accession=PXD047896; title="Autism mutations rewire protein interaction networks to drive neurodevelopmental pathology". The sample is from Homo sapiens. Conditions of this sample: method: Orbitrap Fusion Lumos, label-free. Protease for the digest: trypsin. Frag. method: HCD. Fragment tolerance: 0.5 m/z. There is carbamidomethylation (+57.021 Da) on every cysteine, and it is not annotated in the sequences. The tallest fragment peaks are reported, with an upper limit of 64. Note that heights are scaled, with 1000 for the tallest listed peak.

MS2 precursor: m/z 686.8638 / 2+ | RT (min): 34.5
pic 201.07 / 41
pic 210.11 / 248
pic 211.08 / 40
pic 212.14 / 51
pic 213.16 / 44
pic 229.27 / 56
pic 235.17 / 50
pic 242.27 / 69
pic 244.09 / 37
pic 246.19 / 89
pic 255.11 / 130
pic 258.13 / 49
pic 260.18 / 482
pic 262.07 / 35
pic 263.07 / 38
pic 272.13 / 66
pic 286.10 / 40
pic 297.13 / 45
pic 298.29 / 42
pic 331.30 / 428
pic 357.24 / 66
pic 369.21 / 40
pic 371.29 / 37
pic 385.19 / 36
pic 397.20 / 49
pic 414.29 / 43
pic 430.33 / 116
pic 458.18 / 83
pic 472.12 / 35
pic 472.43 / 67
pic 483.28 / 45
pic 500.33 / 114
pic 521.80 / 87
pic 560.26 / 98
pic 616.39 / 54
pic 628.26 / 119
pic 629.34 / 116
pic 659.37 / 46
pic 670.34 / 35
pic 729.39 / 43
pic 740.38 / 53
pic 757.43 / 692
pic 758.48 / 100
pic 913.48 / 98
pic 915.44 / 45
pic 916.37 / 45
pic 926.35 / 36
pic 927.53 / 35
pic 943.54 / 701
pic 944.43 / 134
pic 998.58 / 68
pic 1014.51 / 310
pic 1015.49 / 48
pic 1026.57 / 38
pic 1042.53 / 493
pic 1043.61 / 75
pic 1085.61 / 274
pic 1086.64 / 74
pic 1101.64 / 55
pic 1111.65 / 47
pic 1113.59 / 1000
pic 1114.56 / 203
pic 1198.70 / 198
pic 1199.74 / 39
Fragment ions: 260.18 (y2 +IK); 331.30 (y3 +A); 430.33 (y4 +V); 616.39 (y5 +W); 1101.64 (y9); 272.13 (b2 +DR); 371.29 (b3 +V); 500.33 (b4 +E); 628.26 (b5 +Q); 757.43 (b6 +E); 943.54 (b7 +W); 1042.53 (b8 +V); 521.80 (b8^2); 1113.59 (b9 +A); 242.27 (y2-18); 255.11 (b2-17); 483.28 (b4-17); 740.38 (b6-17); 244.09 (a2); 729.39 (a6); 915.44 (a7); 1014.51 (a8); 1085.61 (a9); 1198.70 (a10); 758.48 (b6 isotope); 944.43 (b7 isotope); 1043.61 (b8 isotope); 1114.56 (b9 isotope)
Top candidate: DRVEQEWVAIK
Est. probability: 0.99
PTMs: none | Chemical formula: C61H97N17O19 | Precursor error: -1.2 ppm | Matched intensity: 74% | Bonds covered: 8 of 10 | Protein match: Dual specificity tyrosine-phosphorylation-regulated kinase 1A (DYRK1A, Q13627) | Location: 178-188 | Organism: Homo sapiens | Observed mass: 1371.713 Da | Termini: one end was not made by the enzyme | Stretches of unproven order: D1-R2, I10-K11